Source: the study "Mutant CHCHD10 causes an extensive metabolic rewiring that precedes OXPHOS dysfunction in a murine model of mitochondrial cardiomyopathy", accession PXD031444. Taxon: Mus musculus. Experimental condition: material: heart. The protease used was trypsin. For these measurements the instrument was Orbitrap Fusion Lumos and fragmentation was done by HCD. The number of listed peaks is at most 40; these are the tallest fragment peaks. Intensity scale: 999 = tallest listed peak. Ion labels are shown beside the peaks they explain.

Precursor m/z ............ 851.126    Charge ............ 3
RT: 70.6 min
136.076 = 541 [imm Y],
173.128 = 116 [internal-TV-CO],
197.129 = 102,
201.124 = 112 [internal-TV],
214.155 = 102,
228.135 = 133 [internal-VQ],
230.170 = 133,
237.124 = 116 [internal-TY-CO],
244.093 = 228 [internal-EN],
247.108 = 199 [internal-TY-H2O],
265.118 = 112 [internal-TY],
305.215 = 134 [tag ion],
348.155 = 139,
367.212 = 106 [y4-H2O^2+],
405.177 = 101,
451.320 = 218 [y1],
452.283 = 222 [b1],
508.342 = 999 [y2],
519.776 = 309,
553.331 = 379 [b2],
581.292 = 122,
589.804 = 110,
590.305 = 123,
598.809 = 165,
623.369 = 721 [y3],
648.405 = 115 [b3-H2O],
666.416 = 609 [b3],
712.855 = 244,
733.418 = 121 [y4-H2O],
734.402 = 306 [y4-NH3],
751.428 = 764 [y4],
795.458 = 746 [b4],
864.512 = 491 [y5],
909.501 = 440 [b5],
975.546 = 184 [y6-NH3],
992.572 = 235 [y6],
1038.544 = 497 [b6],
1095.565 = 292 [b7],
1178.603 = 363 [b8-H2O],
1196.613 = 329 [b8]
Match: [+304.2071]-FTIENEGTYTVQIQDGK[+304.2071]
Confidence: 0.99
Other contenders: -
Modifications: a TMTpro tag on the N-terminus and a TMTpro tag on K17 | Monoisotopic mass: 2550.3463 Da | Share of listed intensity explained: 86% | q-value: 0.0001 | Protein's organism: Mus musculus | Residues the ladder does not order: Y9-V11